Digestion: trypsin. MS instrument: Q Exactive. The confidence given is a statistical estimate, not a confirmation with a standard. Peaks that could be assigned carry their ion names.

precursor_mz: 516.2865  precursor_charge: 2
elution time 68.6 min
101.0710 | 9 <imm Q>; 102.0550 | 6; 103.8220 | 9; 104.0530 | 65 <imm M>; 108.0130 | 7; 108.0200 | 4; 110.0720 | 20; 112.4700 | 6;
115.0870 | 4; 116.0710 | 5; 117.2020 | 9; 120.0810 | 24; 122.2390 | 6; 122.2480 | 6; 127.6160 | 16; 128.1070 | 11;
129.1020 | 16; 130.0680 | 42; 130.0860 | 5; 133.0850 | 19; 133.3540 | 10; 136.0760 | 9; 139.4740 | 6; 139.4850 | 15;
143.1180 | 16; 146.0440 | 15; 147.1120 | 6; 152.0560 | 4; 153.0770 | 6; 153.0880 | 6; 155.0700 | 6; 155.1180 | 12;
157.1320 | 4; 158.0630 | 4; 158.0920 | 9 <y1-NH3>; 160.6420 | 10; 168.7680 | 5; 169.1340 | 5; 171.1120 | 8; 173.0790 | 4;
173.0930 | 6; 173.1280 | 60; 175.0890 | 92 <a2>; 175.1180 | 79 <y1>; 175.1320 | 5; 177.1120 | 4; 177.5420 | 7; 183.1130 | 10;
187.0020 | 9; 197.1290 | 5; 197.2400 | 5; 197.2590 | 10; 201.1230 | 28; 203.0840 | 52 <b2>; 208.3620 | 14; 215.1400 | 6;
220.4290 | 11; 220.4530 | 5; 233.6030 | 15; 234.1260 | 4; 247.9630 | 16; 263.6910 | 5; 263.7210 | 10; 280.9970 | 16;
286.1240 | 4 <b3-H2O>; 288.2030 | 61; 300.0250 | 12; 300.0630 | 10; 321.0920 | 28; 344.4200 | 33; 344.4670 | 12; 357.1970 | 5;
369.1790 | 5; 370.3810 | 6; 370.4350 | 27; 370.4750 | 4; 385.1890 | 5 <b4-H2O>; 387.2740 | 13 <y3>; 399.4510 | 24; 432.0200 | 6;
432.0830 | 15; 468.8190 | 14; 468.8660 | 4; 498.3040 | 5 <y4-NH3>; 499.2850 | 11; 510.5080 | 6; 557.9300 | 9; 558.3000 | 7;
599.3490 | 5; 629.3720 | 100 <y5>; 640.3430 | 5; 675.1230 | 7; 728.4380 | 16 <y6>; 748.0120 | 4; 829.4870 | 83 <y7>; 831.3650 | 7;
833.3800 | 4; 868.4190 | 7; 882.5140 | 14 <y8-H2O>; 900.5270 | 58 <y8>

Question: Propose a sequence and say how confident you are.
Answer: MATVNQLVR (confident)